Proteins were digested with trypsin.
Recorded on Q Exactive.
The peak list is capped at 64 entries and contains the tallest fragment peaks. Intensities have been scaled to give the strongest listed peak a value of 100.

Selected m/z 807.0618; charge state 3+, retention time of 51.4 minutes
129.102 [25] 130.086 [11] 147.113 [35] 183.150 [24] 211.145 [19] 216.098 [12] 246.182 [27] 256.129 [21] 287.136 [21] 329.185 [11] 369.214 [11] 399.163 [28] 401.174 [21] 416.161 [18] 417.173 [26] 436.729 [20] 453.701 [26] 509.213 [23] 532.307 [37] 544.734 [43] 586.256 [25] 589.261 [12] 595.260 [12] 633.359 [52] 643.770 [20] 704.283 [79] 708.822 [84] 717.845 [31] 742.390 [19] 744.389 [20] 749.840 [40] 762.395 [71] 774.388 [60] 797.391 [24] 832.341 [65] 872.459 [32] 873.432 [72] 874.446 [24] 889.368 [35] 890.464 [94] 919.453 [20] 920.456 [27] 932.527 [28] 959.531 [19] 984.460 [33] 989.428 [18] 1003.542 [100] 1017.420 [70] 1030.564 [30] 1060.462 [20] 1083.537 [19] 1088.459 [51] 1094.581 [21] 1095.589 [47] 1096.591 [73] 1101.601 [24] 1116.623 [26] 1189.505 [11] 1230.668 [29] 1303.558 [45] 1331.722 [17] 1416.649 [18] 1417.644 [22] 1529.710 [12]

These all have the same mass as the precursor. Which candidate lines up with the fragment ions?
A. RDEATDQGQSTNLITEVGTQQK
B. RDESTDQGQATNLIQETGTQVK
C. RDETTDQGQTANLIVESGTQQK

Final answer: B, RDESTDQGQATNLIQETGTQVK.

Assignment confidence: 99%
Matched peaks: 147.113 is y1 | 246.182 is y2 | 532.307 is y5 | 633.359 is y6 | 762.395 is y7 | 890.464 is y8 | 1003.542 is y9 | 1116.623 is y10 | 1230.668 is y11 | 1331.722 is y12 | 401.174 is b3 | 589.261 is b5 | 704.283 is b6 | 832.341 is b7 | 889.368 is b8 | 1017.420 is b9 | 509.213 is b9(2+) | 1088.459 is b10 | 544.734 is b10(2+) | 1189.505 is b11 | 595.260 is b11(2+) | 1303.558 is b12 | 1416.649 is b13 | 708.822 is b13(2+) | 1529.710 is b14 | 129.102 is y1-H2O | 130.086 is y1-NH3 | 744.389 is y7-H2O | 872.459 is y8-H2O | 873.432 is y8-NH3 | 436.729 is y8-H2O(2+) | 586.256 is b11-H2O(2+) | 643.770 is b12-NH3(2+) | 989.428 is a9 | 1060.462 is a10 | 216.098 is int. TN | 287.136 is int. ATN | 329.185 is int. TNL | 1417.644 is b13 iso1